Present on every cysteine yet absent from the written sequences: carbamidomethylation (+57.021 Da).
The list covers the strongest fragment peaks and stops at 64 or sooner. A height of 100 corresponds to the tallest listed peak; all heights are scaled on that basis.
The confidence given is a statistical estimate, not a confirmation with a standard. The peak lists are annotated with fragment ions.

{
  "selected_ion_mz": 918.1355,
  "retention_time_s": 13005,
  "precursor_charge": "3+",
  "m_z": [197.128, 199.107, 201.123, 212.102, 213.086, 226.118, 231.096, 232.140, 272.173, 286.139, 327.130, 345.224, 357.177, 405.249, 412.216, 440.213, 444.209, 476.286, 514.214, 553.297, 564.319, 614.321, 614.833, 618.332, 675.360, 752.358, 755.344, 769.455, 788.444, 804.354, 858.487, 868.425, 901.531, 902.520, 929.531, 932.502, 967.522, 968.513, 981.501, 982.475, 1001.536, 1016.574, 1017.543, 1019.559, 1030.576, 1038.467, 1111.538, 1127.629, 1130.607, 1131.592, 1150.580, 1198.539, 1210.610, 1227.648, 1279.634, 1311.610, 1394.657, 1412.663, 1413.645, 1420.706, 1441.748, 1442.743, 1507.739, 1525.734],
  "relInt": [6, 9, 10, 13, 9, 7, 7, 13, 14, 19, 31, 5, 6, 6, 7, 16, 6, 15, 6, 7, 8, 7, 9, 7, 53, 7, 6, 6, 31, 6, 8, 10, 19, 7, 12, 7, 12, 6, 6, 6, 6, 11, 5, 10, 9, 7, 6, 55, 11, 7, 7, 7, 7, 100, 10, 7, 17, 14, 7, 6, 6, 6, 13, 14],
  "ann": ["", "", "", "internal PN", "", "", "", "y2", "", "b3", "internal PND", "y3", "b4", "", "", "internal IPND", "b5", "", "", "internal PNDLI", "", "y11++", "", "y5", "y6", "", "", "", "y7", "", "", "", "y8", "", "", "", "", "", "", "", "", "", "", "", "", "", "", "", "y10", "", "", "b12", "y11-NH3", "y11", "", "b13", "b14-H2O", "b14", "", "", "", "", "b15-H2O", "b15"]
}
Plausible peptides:
1. GLDASAQTTSHELTIPNDLIGCIIGR - 0.99
Calculated monoisotopic mass: 2751.3861 Da
Error: -0.5 ppm
Taxon: Homo sapiens
Order not fixed by the main ion series: G1-D3, A6-E12, N17-D18, C22-I23, G25-R26

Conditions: Sample from Homo sapiens. Fragmentation was done with HCD.